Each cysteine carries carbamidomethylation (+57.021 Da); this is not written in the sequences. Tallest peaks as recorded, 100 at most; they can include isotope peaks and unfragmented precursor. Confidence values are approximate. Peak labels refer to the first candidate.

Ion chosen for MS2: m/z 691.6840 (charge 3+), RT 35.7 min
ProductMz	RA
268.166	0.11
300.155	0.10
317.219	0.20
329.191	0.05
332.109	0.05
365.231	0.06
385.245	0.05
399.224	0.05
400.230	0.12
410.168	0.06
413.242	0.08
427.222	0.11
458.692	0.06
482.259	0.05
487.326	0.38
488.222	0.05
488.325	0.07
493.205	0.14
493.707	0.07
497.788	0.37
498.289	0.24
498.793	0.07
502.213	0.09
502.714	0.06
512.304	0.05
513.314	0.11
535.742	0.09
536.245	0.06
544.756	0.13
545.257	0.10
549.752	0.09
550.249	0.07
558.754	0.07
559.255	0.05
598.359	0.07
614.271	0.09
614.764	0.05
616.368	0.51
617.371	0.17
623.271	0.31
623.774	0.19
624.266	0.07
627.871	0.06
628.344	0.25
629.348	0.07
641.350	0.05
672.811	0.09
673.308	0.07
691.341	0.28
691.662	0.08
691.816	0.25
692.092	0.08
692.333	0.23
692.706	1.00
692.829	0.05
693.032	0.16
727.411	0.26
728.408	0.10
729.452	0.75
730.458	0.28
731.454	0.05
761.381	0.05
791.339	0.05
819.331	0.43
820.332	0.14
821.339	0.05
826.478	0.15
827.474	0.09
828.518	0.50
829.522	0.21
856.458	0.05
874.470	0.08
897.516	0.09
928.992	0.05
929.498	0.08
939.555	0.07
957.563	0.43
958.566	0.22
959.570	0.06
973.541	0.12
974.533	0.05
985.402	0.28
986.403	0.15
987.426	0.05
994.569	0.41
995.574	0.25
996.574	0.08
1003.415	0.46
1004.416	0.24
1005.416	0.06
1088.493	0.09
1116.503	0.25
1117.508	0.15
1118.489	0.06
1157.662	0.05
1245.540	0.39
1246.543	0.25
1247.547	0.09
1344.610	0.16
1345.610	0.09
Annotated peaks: internal IEG 300.16; y3 317.22; b3 332.11; y7^2 365.23; internal VIEG 399.22; b7^2 410.17; internal IEGL 413.24; internal PSIE 427.22; b8^2 458.69; y5 487.33; y5 iso1 488.33; b9-18^2 493.21; b9-18^2 iso1 493.71; b9^2 502.21; b9^2 iso1 502.71; b10-18^2 549.75; b10-18^2 iso1 550.25; b10^2 558.75; b10^2 iso1 559.26; y6-18 598.36; b11-18^2 614.27; b11-17^2 614.76; y6 616.37; y6 iso1 617.37; b11^2 623.27; b11^2 iso1 623.77; y12^2 627.87; b12^2 672.81; b12^2 iso1 673.31; y7 729.45; y7 iso1 730.46; y7 iso2 731.45; a7 791.34; b7 819.33; b7 iso1 820.33; b7 iso2 821.34; y8 828.52; y8 iso1 829.52; y17^2 928.99; y17^2 iso1 929.50; y9-18 939.56; y9 957.56; y9 iso1 958.57; y9 iso2 959.57; b9-18 985.40; b9-18 iso1 986.40; b9 1003.42; b9 iso1 1004.42; b9 iso2 1005.42; b10 1116.50; b10 iso1 1117.51; b11 1245.54; b11 iso1 1246.54; b11 iso2 1247.55; b12 1344.61; b12 iso1 1345.61
Proposed sequence: TDDMREAPSIEVIEGLIGK - 90%
Formula: C88H149N23O32S; Explained intensity: 60%; Precursor neutral mass: 2072.030 Da; Order taken from the database: T1-D2, M4-A7, G15-L16, I17-K19

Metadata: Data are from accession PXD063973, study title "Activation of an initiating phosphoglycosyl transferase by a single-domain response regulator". Sample origin: Myxococcus xanthus DK 1622. Experimental condition: strain: DK1622 background; material: cells. Digestion enzyme: trypsin. Acquired on Orbitrap Exploris 480 with HCD.